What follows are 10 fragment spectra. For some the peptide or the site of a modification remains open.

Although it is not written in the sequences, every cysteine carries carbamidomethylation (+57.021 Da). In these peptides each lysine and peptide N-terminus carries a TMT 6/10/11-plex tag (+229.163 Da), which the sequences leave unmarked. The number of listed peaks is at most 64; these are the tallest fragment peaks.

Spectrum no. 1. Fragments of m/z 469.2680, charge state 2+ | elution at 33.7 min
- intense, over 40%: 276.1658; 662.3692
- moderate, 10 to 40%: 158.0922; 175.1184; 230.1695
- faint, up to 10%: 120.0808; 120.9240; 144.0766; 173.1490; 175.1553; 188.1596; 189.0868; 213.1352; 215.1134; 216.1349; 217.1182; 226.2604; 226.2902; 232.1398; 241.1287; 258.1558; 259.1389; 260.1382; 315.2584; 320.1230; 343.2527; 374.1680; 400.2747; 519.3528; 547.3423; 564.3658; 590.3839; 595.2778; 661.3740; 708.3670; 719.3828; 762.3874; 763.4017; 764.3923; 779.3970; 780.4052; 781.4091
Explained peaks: none made
Top candidate: no confident match

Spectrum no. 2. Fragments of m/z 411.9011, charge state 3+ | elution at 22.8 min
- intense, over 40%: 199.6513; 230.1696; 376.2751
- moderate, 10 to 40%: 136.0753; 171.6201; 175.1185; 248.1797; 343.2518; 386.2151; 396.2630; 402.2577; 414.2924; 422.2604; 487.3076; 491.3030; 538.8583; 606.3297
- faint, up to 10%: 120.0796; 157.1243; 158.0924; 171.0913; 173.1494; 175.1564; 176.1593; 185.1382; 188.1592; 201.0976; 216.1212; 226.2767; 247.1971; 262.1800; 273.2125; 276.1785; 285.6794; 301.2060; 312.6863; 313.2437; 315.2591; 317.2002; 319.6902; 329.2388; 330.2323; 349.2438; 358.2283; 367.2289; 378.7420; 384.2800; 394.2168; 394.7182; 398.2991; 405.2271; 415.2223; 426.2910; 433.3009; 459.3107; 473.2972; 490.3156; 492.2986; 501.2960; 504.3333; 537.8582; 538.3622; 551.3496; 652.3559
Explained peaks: none made
Top candidate: no reliable match

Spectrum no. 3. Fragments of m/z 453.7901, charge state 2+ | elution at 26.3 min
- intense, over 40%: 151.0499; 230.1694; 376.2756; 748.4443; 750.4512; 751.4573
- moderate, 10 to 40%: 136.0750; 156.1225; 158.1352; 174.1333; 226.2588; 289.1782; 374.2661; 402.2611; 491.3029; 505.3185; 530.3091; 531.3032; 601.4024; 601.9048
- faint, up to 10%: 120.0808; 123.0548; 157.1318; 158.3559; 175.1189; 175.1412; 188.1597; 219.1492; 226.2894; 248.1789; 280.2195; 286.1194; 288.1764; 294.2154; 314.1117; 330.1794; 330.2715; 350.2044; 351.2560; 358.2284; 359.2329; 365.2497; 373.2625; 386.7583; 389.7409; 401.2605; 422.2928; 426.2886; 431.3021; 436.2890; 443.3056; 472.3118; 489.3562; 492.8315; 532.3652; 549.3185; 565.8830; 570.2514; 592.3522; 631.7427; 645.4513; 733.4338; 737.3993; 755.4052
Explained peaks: none made
Top candidate: unidentified

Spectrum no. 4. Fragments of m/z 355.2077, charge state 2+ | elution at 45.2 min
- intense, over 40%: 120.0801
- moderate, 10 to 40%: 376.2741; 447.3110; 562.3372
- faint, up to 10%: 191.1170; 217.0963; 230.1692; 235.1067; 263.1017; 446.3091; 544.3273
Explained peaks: none made
Top candidate: unknown

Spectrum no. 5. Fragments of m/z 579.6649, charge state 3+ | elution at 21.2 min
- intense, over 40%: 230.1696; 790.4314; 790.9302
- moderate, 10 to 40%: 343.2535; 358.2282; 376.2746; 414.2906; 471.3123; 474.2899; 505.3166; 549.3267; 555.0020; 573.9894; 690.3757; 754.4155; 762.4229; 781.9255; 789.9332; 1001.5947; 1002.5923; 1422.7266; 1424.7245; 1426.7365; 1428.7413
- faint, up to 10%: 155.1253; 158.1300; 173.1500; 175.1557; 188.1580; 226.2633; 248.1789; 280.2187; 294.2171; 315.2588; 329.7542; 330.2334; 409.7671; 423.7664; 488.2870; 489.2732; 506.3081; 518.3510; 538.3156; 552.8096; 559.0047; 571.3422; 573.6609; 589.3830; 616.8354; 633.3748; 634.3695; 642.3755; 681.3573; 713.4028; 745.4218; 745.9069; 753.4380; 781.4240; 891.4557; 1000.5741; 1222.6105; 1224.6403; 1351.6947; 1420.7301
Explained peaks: 376.2746: y1 +K, 505.3166: y2 +E, 633.3748: y3 +Q, 762.4229: y4 +E, 891.4557: y5 +E, 690.3757: y7^2 +MK, 358.2282: b1 +Q, 489.2732: b2 +M, 423.7664: b3^2 +K, 488.2870: b4^2 +E, 552.8096: b5^2 +E, 616.8354: b6^2 +Q, 681.3573: b7^2 +E, 330.2334: a1, 573.6609: parent-18^3, 573.9894: parent-17^3, 230.1696: tag ion
Top candidate: QMKEEQEK
Est. probability: 0.90
Competing matches: none found
Share of listed intensity explained: 33%

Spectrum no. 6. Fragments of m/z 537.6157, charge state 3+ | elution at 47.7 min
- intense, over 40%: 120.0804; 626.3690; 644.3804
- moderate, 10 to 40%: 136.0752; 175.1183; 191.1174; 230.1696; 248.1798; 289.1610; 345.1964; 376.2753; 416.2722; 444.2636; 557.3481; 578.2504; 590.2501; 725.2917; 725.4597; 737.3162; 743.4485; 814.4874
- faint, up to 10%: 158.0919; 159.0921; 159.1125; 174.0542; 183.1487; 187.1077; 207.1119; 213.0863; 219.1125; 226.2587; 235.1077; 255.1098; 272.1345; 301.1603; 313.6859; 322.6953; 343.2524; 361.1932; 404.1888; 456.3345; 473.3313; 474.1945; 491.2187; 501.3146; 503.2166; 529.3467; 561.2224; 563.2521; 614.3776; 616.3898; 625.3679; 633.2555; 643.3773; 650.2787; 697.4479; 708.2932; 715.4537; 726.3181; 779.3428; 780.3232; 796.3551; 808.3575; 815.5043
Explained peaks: none made
Top candidate: unknown

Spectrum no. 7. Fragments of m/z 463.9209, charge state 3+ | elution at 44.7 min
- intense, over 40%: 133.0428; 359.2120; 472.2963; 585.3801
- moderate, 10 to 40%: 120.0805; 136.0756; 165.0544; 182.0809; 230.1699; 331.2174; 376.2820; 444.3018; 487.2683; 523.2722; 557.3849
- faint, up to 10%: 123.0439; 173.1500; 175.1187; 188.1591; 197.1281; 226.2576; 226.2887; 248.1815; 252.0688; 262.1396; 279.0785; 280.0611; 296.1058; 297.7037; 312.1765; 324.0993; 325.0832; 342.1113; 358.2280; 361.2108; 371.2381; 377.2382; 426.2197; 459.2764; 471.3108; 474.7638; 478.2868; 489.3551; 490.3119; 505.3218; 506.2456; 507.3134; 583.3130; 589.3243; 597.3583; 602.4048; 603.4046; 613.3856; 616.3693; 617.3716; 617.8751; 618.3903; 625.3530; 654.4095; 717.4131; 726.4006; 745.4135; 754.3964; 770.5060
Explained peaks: 175.1187: y1 +R, 312.1765: y2 +H, 426.2197: y3 +N, 523.2722: y4 +P, 262.1396: y4^2, 377.2382: b1 +F, 478.2868: b2 +T, 625.3530: b3 +F, 754.3964: b4 +E, 506.2456: y4-17, 597.3583: a3, 726.4006: a4, 120.0805: immonium F, 230.1699: tag ion
Top candidate: FTFELPNHR
Est. probability: 0.90
Competing matches: none found
Share of listed intensity explained: 17% | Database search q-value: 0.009

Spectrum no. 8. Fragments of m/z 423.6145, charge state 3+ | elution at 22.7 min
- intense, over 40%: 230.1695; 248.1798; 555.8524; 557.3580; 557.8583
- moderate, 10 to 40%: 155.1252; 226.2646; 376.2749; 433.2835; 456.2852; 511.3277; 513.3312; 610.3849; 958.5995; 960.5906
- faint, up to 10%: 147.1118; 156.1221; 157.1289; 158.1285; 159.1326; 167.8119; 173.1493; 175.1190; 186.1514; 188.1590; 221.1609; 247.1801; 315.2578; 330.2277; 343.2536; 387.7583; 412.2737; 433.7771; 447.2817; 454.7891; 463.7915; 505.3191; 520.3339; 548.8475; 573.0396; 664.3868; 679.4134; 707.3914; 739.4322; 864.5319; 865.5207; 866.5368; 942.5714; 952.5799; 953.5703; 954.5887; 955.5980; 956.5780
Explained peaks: none made
Top candidate: unassigned

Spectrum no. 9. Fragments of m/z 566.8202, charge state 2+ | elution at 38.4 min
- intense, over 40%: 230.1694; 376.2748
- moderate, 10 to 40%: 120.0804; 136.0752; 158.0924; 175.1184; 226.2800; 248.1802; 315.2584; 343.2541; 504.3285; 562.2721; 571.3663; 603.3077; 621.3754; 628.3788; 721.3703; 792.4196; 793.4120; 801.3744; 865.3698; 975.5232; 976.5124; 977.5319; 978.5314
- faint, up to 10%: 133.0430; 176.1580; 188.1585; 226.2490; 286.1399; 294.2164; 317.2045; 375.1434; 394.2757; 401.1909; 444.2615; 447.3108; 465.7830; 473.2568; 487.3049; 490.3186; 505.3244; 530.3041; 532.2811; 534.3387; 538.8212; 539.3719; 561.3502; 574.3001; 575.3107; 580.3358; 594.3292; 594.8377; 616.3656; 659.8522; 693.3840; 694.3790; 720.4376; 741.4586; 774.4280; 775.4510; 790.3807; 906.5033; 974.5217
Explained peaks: 175.1184: y1 +R, 562.2721: y5, 790.3807: y7 +ID, 343.2541: b1 +I, 571.3663: b3 +ID, 628.3788: b4 +G, 741.4586: b5 +I, 158.0924: y1-17, 375.1434: y3-17, 315.2584: a1, 286.1399: internal IDG, 133.0430: immonium C(cam), 230.1694: tag ion
Top candidate: IIDGICGR
Est. probability: 0.45
Competing matches: anything else (0.55)

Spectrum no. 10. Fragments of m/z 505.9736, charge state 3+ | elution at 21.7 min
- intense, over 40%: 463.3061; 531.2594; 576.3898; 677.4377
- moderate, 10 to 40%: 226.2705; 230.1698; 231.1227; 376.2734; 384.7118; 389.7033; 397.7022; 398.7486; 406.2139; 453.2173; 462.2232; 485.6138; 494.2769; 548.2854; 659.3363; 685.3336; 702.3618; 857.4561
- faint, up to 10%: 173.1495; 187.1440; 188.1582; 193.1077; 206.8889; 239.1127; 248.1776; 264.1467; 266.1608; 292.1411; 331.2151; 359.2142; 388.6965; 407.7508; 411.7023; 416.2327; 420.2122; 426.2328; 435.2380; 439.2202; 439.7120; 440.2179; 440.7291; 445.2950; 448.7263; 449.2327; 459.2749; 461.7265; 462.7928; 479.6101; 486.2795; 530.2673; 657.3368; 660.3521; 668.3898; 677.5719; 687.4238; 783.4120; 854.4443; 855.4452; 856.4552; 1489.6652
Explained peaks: none made
Top candidate: unidentified

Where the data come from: Sampled organism(s): Homo sapiens. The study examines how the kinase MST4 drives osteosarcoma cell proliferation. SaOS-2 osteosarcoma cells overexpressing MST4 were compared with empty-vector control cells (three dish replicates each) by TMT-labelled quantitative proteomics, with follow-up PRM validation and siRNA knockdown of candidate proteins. Experimental condition: strain: SaOS-2; material: osteosarcoma cells; tmt mix: MST4 overexpression and empty vector control, three replicates each. Digestion protease: trypsin. For these measurements the instrument was Orbitrap Fusion and fragmentation was done by HCD.